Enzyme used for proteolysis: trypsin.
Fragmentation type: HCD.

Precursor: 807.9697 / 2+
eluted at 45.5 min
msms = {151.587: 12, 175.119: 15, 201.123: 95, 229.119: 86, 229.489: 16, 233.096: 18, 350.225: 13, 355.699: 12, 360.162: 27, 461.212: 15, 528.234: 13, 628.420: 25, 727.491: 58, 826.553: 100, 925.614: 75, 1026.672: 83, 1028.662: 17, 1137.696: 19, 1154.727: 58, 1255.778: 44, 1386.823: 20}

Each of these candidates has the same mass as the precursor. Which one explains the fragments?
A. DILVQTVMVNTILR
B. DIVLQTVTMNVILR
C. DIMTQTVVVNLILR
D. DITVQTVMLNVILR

Best fit: C
Tally of matched b and y ions: 3 for A, 3 for B, 12 for C and 4 for D.

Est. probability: 0.99
Fragment assignments: 175.119 -> y1, 201.123 -> a2, 229.119 -> b2, 233.096 -> int MT, 360.162 -> b3, 461.212 -> b4, 628.420 -> y5, 727.491 -> y6, 826.553 -> y7, 925.614 -> y8, 1026.672 -> y9, 1137.696 -> y10-17, 1154.727 -> y10, 1255.778 -> y11, 1386.823 -> y12